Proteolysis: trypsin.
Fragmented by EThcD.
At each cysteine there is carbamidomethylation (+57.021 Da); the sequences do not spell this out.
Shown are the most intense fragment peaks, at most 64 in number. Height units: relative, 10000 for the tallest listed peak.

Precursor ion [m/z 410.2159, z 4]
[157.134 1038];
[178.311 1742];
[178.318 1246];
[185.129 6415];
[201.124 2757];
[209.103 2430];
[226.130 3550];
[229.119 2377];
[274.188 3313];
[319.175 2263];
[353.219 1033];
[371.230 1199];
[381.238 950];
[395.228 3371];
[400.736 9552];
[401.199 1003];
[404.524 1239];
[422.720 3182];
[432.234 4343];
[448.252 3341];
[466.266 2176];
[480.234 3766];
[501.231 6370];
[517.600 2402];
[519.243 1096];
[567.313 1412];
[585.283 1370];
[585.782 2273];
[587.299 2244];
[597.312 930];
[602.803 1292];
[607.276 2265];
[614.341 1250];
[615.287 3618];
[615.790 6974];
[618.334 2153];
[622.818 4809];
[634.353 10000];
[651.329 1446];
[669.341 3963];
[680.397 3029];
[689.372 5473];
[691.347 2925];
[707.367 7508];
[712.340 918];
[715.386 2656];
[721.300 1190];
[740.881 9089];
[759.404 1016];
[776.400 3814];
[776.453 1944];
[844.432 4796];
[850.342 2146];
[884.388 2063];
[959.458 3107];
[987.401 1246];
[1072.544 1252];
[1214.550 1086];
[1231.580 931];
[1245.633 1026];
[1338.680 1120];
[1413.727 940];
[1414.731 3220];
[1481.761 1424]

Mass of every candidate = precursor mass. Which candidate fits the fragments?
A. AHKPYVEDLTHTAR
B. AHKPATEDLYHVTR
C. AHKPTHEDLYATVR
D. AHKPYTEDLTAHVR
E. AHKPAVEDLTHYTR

D. Compare the matched b, y, c and z ions: 11 for A, 9 for B, 13 for C, 24 for D and 9 for E.

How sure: 99%
Fragment matches:
int(DL-CO): 201.124
b2+: 209.103
c2+: 226.130
int(DL): 229.119
y2+: 274.188
c3-H+: 353.219
z3+: 395.228
c7++: 422.720
z4+: 466.266
c8++: 480.234
z13+++: 517.600
z5+: 567.313
c10++: 587.299
b5+: 597.312
y10++: 602.803
c5+: 614.341
c11++: 622.818
y11++: 651.329
z6+: 680.397
c12++: 691.347
z12++: 707.367
c6+: 715.386
c13++: 740.881
c7+: 844.432
c8+: 959.458
c9+: 1072.544
z12+: 1413.727
z12+H+: 1414.731